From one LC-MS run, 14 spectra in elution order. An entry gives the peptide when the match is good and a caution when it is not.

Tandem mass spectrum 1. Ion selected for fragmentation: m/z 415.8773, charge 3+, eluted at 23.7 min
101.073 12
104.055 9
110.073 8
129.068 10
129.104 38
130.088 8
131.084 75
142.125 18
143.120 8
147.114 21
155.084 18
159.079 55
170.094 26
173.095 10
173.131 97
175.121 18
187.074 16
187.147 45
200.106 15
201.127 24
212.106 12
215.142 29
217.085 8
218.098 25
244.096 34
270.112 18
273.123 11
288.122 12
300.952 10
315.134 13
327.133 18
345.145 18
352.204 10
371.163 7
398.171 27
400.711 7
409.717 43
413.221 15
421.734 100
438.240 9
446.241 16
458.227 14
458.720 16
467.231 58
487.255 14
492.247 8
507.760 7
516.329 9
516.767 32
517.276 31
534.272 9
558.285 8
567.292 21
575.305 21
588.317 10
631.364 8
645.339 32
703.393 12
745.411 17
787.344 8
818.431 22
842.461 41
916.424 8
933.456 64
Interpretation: SANMPNDNVKR
How sure: 99%
Formula: C49H84N18O18S
Matched intensity: 27%
Residues whose order the peaks leave open: S1-A2, N8-K10
Peak annotations: y1 (175.121), y4 (516.329), y5 (631.364), y6 (745.411), y7 (842.461), y7++ (421.734), y8++ (487.255), b2 (159.079), b3 (273.123), y7-NH3++ (413.221), a2 (131.084), int PND (327.133), M immonium (104.055)
Looks chimeric with: ITVDDKHYQK/3 at m/z 416.23, with y1 (147.114), b2 (215.142), y3 (438.240), y4 (575.305), y6 (818.431), y7 (933.456)

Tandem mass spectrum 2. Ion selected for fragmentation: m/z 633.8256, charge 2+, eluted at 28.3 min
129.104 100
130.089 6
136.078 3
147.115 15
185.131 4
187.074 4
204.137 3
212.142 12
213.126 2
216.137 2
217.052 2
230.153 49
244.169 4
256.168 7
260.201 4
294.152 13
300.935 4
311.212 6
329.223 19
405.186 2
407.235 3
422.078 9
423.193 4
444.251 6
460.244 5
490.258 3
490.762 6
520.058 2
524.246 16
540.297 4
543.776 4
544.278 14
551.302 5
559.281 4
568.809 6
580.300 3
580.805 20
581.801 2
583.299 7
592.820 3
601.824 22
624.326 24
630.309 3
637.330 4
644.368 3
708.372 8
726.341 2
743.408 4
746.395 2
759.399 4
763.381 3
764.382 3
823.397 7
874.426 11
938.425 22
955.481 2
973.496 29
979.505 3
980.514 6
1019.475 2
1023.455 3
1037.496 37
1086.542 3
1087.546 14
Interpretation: TKVDDAITEM[Oxidation]K
How sure: 99%
Formula: C52H91N13O21S
Matched intensity: 71%
Residues whose order the peaks leave open: none
Peak annotations: y1 (147.115), y2 (294.152), y3 (423.193), y4 (524.246), y5 (637.330), y6 (708.372), y7 (823.397), y8 (938.425), y9 (1037.496), y10++ (583.299), b2 (230.153), b3 (329.223), b4 (444.251), b5 (559.281), b7 (743.408), b9 (973.496), y1-H2O (129.104), y1-NH3 (130.089), y3-H2O (405.186), y4-CH4SO (460.244), y6-CH4SO (644.368), y7-CH4SO (759.399), y8-CH4SO (874.426), y10-CH4SO++ (551.302), b2-H2O (212.142), b2-NH3 (213.126), b3-H2O (311.212), b9-H2O (955.481), parent-CH4SO++ (601.824), int AI (185.131), int DA (187.074)

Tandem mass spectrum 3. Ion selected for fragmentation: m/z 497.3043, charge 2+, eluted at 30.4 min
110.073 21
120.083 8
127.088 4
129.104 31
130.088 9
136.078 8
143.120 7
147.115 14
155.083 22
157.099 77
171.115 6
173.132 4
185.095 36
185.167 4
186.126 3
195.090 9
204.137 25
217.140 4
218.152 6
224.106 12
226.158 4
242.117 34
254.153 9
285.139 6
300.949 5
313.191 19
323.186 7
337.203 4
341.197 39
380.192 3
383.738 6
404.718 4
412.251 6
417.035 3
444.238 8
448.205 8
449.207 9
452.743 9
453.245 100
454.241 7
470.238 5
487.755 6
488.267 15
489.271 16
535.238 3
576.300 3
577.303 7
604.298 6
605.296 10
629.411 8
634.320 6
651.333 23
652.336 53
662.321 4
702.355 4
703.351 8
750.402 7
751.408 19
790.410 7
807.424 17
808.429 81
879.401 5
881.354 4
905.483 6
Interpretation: GLGHAVLQAK
How sure: 90%
Formula: C44H76N14O12
Matched intensity: 7%
Residues whose order the peaks leave open: G1-L2, H4-Q8
Peak annotations: y1 (147.115), y2 (218.152), y7++ (383.738), b2 (171.115), y1-NH3 (130.088), a2 (143.120), H immonium (110.073)

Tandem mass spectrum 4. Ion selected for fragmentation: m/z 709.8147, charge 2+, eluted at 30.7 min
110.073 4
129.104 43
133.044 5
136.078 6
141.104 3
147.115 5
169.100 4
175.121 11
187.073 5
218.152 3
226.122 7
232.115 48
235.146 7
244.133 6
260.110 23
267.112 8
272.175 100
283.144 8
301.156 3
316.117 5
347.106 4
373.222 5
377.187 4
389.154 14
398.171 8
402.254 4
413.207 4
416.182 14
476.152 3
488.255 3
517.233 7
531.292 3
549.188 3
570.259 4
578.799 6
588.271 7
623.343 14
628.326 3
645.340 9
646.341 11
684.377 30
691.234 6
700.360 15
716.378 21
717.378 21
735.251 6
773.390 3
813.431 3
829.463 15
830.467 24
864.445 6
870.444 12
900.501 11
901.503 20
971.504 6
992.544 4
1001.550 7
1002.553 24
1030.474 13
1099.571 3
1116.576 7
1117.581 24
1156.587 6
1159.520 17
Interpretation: C[Carbamidomethyl]VEC[Carbamidomethyl]GEPVTDPR
How sure: 99%
Formula: C56H91N17O22S2
Matched intensity: 40%
Residues whose order the peaks leave open: C1-V2, G5-E6, P7-V8, T9-D10
Peak annotations: y1 (175.121), y2 (272.175), y4 (488.255), y6 (684.377), y8 (870.444), y9 (1030.474), y10 (1159.520), b2 (260.110), b3 (389.154), b4 (549.188), b6 (735.251), a1 (133.044), a2 (232.115), int EC[Carbamidomethyl]G (347.106), int PVTD (413.207), int EC[Carbamidomethyl]GE (476.152)
Looks chimeric with: GDKDTALANENIR/2 at m/z 708.87, with b3 (301.156), y3 (402.254), b4 (416.182), b5 (517.233), y4 (531.292), b6 (588.271), y5 (645.340), y6 (716.378), y7 (829.463), y8 (900.501), y9 (1001.550), y10 (1116.576)

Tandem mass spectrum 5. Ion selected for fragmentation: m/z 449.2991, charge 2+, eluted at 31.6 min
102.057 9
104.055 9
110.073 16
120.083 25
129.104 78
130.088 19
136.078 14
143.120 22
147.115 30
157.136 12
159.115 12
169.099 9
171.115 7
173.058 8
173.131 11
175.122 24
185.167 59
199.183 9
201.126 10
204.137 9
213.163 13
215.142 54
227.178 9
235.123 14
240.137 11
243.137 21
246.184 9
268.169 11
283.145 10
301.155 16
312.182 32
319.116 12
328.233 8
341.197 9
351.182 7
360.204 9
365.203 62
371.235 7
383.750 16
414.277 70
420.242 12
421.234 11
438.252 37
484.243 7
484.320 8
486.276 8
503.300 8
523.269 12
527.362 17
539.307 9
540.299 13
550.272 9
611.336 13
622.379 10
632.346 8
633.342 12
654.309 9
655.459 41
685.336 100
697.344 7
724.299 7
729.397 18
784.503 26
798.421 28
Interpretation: IEKIPAVK
How sure: 99%
Formula: C42H76N10O11
Matched intensity: 35%
Residues whose order the peaks leave open: P5-A6
Peak annotations: y1 (147.115), y2 (246.184), y4 (414.277), y5 (527.362), y6 (655.459), y6++ (328.233), y7 (784.503), b2 (243.137), b3 (371.235), b4 (484.320), y1-H2O (129.104), y1-NH3 (130.088), y7-H2O++ (383.750), a2 (215.142), int PAV (268.169), E immonium (102.057)

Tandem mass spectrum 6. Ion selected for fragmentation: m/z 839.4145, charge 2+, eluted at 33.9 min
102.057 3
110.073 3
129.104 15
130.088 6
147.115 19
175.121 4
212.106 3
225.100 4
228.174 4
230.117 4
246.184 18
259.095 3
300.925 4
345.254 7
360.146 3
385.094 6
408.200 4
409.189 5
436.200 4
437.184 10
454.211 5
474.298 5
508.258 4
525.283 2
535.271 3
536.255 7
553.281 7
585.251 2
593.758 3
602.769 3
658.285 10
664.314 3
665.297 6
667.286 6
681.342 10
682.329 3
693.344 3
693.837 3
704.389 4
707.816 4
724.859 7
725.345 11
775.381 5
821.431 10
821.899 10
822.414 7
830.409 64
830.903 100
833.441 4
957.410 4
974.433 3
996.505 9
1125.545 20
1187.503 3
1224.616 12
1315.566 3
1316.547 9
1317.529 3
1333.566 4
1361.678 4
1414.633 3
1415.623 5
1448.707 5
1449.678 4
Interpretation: QTSHVEYETEEVVK
How sure: 99%
Formula: C72H112N18O28
Matched intensity: 85%
Residues whose order the peaks leave open: T9-E10
Peak annotations: y1 (147.115), y2 (246.184), y3 (345.254), y4 (474.298), y6 (704.389), y7 (833.441), y8 (996.505), y9 (1125.545), y10 (1224.616), y11 (1361.678), y11++ (681.342), y12 (1448.707), y12++ (724.859), y13++ (775.381), b2 (230.117), b4 (454.211), b5 (553.281), b6 (682.329), b8 (974.433), b10++ (602.769), b11 (1333.566), b11++ (667.286), y1-H2O (129.104), y1-NH3 (130.088), y2-H2O (228.174), b2-H2O (212.106), b4-H2O (436.200), b4-NH3 (437.184), b5-H2O (535.271), b5-NH3 (536.255), b6-H2O (664.314), b6-NH3 (665.297), b8-NH3 (957.410), b10-NH3 (1187.503), b10-H2O++ (593.758), b11-H2O (1315.566), b11-NH3 (1316.547), b11-H2O++ (658.285), b12-H2O (1414.633), b12-NH3 (1415.623), b12-H2O++ (707.816), a5 (525.283), parent-H2O++ (830.409), parent-NH3++ (830.903), int SH (225.100), int EE (259.095), int ETE (360.146), E immonium (102.057), H immonium (110.073)

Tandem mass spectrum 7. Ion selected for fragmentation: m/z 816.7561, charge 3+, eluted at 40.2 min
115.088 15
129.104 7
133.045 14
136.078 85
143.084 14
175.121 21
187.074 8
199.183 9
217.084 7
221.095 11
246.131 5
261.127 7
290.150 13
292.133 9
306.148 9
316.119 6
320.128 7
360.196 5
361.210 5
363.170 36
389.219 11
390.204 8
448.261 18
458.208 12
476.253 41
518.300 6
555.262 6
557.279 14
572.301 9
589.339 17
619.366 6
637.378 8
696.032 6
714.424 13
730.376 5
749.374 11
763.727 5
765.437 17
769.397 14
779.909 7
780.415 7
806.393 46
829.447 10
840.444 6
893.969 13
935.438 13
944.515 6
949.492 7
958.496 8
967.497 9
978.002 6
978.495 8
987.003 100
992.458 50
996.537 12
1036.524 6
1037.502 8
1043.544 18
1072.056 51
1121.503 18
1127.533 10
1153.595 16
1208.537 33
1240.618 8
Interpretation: AAYGIGEEVVEEEKTEPVKNEK
How sure: 99%
Formula: C106H170N26O40
Matched intensity: 56%
Residues whose order the peaks leave open: E11-K14, T15-E16, P17-V18, N20-K22
Peak annotations: y3 (390.204), y4 (518.300), y6 (714.424), y8 (944.515), y12++ (730.376), y13++ (779.909), y14++ (829.447), y15++ (893.969), y16++ (958.496), y17++ (987.003), y18++ (1043.544), y19++ (1072.056), y20++ (1153.595), y20+++ (769.397), b2 (143.084), b3 (306.148), b4 (363.170), b5 (476.253), y1-H2O (129.104), y16-H2O++ (949.492), y17-H2O++ (978.002), y17-NH3++ (978.495), a2 (115.088), a5 (448.261), int GE (187.074), int YG (221.095), int AYG (292.133), int GEE (316.119), Y immonium (136.078), y13++ 13C (780.415)

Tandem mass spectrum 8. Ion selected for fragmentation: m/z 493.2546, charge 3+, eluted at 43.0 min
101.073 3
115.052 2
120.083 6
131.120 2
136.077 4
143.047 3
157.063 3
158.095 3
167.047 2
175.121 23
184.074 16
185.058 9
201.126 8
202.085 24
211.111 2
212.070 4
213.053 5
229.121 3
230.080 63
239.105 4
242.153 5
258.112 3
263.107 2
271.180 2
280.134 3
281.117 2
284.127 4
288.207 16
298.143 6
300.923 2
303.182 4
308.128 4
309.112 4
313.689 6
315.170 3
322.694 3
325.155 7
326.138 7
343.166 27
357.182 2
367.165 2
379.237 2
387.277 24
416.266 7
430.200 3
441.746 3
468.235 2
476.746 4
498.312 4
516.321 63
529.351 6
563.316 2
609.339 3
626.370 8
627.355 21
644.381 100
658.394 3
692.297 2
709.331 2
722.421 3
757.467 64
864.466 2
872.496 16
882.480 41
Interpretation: KDDAFDQELLQR
How sure: 90%
Formula: C63H100N18O23
Matched intensity: 9%
Residues whose order the peaks leave open: K1-A4, F5-D6
Peak annotations: y1 (175.121), y2 (303.182), y3 (416.266), y4 (529.351), y5 (658.394), b4 (430.200), b6 (692.297), y1-NH3 (158.095), b5-H2O++ (280.134), Q immonium (101.073), F immonium (120.083)
Looks chimeric with: NDLQEVLR/2 at m/z 493.77, with b2 (230.080), y2 (288.207), b3 (343.166), y3 (387.277), y4 (516.321), y5 (644.381), y6 (757.467), y7 (872.496)

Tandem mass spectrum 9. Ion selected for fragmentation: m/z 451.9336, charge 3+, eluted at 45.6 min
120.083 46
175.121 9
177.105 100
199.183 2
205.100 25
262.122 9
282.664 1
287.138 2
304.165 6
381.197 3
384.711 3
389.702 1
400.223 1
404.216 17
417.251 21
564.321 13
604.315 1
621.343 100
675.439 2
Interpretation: M[Oxidation]NTLLLQHVIR
How sure: 60%
Peak annotations: y1 (175.121)

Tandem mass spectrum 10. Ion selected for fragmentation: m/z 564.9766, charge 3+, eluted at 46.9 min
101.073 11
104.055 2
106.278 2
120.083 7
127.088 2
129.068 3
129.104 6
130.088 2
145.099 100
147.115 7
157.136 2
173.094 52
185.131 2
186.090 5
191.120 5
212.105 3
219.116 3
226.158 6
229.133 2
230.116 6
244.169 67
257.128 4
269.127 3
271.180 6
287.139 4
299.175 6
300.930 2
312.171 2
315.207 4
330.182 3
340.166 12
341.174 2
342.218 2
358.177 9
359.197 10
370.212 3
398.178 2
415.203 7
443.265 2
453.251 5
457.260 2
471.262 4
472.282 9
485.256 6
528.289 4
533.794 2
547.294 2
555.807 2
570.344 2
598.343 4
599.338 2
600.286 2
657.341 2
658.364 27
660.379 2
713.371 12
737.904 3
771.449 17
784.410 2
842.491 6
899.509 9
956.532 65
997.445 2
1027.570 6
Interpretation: AFLEDEKTVITMPAK
How sure: 70%
Other possibilities: AFLEDEKTVITMAPK (prob. 15%)
The order of two neighbouring residues is in doubt.
Peak annotations (top candidate): y1 (147.115), y3 (315.207), y5 (547.294), y6 (660.379), y13++ (737.904), b2 (219.116), y1-H2O (129.104), y1-NH3 (130.088), y8-H2O (842.491), a2 (191.120), M immonium (104.055), F immonium (120.083)
Looks chimeric with: TAGGAIWLDPK/2 at m/z 564.81, with b2 (173.094), b3 (230.116), y2 (244.169), b4 (287.139), b5 (358.177), y3 (359.197), b6 (471.262), y4 (472.282), b7 (657.341), y5 (658.364), y6 (771.449), y8 (899.509), y9 (956.532), y10 (1027.570)

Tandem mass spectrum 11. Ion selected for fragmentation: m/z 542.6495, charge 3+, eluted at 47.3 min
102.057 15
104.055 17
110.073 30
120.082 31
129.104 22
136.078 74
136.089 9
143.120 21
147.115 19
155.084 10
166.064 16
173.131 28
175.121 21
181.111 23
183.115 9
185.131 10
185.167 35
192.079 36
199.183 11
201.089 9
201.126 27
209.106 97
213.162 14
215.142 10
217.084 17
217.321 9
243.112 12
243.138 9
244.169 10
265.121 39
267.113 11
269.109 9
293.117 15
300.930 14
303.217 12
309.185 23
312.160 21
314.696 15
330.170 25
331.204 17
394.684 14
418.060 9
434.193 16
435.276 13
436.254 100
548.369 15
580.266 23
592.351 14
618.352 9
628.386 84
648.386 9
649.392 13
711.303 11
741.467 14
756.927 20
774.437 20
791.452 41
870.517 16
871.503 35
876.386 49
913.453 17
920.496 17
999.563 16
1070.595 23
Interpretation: ISEILAEEIPVEKR
How sure: 99%
Formula: C72H124N18O24
Matched intensity: 25%
Residues whose order the peaks leave open: P10-E12
Peak annotations: y1 (175.121), y2 (303.217), y5 (628.386), y5++ (314.696), y6 (741.467), y7 (870.517), y8 (999.563), y9 (1070.595), y10++ (592.351), y13++ (756.927), b2 (201.126), b3 (330.170), b2-H2O (183.115), b3-H2O (312.160), a2 (173.131), E immonium (102.057)

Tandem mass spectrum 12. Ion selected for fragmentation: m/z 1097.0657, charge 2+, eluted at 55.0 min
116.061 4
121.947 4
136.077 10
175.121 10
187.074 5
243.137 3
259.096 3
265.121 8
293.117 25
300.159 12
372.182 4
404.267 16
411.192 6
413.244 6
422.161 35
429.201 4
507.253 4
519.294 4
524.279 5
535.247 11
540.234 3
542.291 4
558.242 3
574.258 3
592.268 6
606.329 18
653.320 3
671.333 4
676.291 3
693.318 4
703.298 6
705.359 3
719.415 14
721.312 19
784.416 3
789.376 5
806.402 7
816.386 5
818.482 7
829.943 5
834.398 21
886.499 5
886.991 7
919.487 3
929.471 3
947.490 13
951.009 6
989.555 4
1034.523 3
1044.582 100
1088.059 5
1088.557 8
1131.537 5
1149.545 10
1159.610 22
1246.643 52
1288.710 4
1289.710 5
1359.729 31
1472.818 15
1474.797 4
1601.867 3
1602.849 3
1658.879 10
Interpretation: YEELGELLSDPEVISDTKR
How sure: 99%
Formula: C95H153N23O36
Matched intensity: 87%
Residues whose order the peaks leave open: Y1-E2, P11-E12, T17-K18
Peak annotations: y1 (175.121), y3 (404.267), y4 (519.294), y5 (606.329), y6 (719.415), y7 (818.482), y9 (1044.582), y10 (1159.610), y11 (1246.643), y12 (1359.729), y13 (1472.818), y14 (1601.867), y15 (1658.879), y15++ (829.943), y17++ (951.009), b2 (293.117), b3 (422.161), b4 (535.247), b5 (592.268), b6 (721.312), b7 (834.398), b8 (947.490), b9 (1034.523), b10 (1149.545), b5-H2O (574.258), b6-H2O (703.298), b7-H2O (816.386), b8-H2O (929.471), b10-H2O (1131.537), a2 (265.121), a4 (507.253), a6 (693.318), a7 (806.402), a8 (919.487), parent-H2O++ (1088.059), parent-NH3++ (1088.557), int GE (187.074), int EL (243.137), int EE (259.096), int ELG (300.159), int EEL (372.182), int LGEL (413.244), int EELG (429.201), Y immonium (136.077)

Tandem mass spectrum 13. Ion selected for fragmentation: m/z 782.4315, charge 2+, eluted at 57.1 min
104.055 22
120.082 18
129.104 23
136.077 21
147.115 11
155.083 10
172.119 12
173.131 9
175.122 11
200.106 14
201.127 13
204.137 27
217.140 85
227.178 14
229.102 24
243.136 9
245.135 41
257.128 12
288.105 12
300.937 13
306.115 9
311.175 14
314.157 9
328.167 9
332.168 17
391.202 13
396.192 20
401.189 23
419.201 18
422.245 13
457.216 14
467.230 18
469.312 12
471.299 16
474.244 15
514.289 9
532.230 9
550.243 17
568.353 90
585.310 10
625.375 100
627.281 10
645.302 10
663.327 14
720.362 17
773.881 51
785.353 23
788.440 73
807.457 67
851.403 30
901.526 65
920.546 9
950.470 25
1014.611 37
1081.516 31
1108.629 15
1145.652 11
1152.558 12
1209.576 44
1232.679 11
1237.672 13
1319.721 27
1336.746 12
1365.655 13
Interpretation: MLSSMILYGPPGIGK
How sure: 99%
Formula: C71H118N16O19S2
Matched intensity: 57%
Residues whose order the peaks leave open: M1-L2, P11-I13
Peak annotations: y1 (147.115), y2 (204.137), y5 (471.299), y6 (568.353), y7 (625.375), y8 (788.440), y9 (901.526), y10 (1014.611), y11 (1145.652), y12 (1232.679), y13 (1319.721), b2 (245.135), b3 (332.168), b4 (419.201), b5 (550.243), b6 (663.327), y1-H2O (129.104), b3-H2O (314.157), b4-H2O (401.189), b5-H2O (532.230), a2 (217.140), int GP (155.083), int LS-CO (173.131), int LS (201.127), int IL (227.178), int SSM-H2O (288.105), int SSM (306.115), int PPGIG (422.245), M immonium (104.055), Y immonium (136.077)
Looks chimeric with: QAGVGAMVMSEISER/2 at m/z 782.89, with y1 (175.122), b2 (200.106), b3 (257.128), y6 (720.362), y7 (851.403), y8 (950.470), y9 (1081.516), y10 (1152.558), y11 (1209.576)

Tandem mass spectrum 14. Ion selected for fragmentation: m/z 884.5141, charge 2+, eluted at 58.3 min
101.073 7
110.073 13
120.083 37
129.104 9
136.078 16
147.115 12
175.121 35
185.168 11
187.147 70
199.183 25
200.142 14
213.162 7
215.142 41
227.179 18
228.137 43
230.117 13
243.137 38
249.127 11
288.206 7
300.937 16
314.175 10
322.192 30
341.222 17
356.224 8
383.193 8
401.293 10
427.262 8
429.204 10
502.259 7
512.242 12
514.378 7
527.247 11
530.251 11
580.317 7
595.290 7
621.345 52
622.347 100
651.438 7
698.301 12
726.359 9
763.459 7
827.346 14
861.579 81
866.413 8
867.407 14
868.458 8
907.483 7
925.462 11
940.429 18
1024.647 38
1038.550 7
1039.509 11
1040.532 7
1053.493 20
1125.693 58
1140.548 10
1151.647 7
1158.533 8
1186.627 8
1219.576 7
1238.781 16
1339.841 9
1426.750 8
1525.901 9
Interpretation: IEADTLTYPLHIIIR
How sure: 99%
Formula: C82H134N20O23
Matched intensity: 37%
Residues whose order the peaks leave open: I1-E2, P9-L10
Peak annotations: y1 (175.121), y2 (288.206), y3 (401.293), y4 (514.378), y5 (651.438), y7 (861.579), y8 (1024.647), y9 (1125.693), y10 (1238.781), y11 (1339.841), y13 (1525.901), b2 (243.137), b3 (314.175), b4 (429.204), b5 (530.251), b5-H2O (512.242), a2 (215.142), a5 (502.259), H immonium (110.073), Y immonium (136.078)

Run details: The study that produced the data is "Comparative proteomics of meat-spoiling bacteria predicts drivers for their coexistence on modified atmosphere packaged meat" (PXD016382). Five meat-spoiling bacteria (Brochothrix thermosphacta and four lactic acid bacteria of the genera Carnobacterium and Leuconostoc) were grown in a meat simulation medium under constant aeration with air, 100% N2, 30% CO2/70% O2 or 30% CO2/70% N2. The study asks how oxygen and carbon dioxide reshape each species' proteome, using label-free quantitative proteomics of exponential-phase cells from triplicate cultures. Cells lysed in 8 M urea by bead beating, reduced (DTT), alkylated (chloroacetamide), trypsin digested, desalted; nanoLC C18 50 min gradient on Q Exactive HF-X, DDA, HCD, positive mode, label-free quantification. The sample: material: bacterial cells; medium: meat simulation medium; time: exponential growth phase. Protease used: trypsin. Instrument = Q Exactive HF-X; fragmentation = HCD.